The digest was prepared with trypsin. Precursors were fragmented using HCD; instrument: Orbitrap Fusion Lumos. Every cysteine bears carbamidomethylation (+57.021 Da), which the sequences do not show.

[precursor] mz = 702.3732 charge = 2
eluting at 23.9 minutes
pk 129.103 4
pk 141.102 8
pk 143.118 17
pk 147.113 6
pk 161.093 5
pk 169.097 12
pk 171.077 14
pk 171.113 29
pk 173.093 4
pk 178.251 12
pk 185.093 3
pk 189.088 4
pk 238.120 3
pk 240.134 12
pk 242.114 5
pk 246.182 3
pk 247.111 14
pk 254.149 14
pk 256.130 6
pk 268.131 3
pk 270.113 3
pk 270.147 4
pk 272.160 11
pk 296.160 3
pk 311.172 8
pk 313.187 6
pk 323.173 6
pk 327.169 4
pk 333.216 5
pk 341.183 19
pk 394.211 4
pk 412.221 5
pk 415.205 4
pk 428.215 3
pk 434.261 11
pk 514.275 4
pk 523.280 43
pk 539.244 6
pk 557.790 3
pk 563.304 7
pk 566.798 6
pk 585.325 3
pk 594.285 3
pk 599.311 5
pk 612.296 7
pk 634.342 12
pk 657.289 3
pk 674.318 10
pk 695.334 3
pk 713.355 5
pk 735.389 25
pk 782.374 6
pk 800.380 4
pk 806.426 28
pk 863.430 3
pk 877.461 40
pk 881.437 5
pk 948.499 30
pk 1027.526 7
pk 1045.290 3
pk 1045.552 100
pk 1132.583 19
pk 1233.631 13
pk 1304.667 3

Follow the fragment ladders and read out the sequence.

Precursor m/z 702.3732 at 2+ works out to 1402.732 Da neutral mass.

Reading the y ions from the C-terminus, with water plus a proton (19.018) as the start:
y1 147.113: +128.095 = K
y2 246.182: +99.069 = V
y3 333.216: +87.034 = S
y4 434.261: +101.045 = T
y5 563.304: +129.043 = E
y6 634.342: +71.038 = A
y7 735.389: +101.047 = T
y8 806.426: +71.037 = A
y9 877.461: +71.035 = A
y10 948.499: +71.038 = A
y11 1045.552: +97.053 = P
y12 1132.583: +87.031 = S
y13 1233.631: +101.048 = T
y14 1304.667: +71.036 = A
The whole peptide (MH+) lies 99.07 above the last y ion, matching V

Take a proton (1.007) as the start and read the b series from the N-terminus:
b2 171.113: +170.106 = a gap that could be A + V, or G + L/I
b3 272.160: +101.047 = T

The peptide VATSPAAATAETSVK is the match, with a theoretical mass of 1402.730 Da.

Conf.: 99%
Peak labels:
147.113	y1
246.182	y2
333.216	y3
434.261	y4
563.304	y5
634.342	y6
735.389	y7
806.426	y8
877.461	y9
948.499	y10
1045.552	y11
523.280	y11(2+)
1132.583	y12
566.798	y12(2+)
1233.631	y13
1304.667	y14
171.113	b2
272.160	b3
129.103	y1-18
514.275	y11-18(2+)
557.790	y12-18(2+)
254.149	b3-18
341.183	b4-18
143.118	a2
141.102	internal PA-28
161.093	internal TS-28
169.097	internal PA
171.077	internal TS-18
173.093	internal AT
185.093	internal SP
189.088	internal TS
238.120	internal SPA-18
240.134	internal PAA
256.130	internal SPA
311.172	internal PAAA
327.169	internal SPAA
412.221	internal PAAAT